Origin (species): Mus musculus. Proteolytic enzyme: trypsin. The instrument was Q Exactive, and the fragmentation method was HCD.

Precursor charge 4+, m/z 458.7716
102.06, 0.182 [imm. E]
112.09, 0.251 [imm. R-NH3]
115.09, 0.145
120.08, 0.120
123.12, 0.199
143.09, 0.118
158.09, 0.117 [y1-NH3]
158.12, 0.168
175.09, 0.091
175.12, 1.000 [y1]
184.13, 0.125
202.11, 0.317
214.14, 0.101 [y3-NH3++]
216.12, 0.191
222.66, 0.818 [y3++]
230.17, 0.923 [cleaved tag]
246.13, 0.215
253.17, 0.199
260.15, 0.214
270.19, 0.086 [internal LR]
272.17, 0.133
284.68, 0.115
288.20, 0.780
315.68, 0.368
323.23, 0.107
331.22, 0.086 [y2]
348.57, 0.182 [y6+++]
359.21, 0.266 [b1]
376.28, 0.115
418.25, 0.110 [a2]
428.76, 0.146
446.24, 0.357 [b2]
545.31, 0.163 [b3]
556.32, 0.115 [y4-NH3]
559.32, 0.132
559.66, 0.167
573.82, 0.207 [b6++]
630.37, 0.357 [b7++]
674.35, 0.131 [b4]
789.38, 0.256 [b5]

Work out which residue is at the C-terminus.
Arginine, R.

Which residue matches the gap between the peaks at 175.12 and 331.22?
The separation is 156.10, consistent with arginine (R) at residue mass 156.10.

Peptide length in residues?
It has 11 residues.

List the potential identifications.
[+229.1629]-ESVEDK[+229.1629]LELRR (0.99)

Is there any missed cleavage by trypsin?
2, namely after K6 and R10.